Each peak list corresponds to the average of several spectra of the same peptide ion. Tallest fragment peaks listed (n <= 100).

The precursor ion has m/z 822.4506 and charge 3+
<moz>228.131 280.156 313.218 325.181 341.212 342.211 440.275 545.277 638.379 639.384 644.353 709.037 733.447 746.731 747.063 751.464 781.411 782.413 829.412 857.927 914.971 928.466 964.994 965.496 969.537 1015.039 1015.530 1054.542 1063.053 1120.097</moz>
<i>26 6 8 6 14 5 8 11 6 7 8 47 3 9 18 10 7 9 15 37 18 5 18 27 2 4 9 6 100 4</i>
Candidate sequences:
1. GVALPVTLGPLQYEVFHVC(cam)PLR - 90%
Interpreted peaks: 228.131 [b3], 313.218 [a4], 341.212 [b4], 342.211 [b4 isotope], 545.277 [y4], 638.379 [b7], 644.353 [y5], 733.447 [b8-H2O], 746.731 [y19³⁺], 747.063 [y19³⁺ isotope], 751.464 [b8], 781.411 [y6], 829.412 [y13²⁺], 857.927 [y14²⁺], 928.466 [y7], 964.994 [y16²⁺], 965.496 [y16²⁺ isotope], 1054.542 [y18-NH3²⁺], 1063.053 [y18²⁺]

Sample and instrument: The sample was taken from Zea mays. Spectra were acquired by CID fragmentation.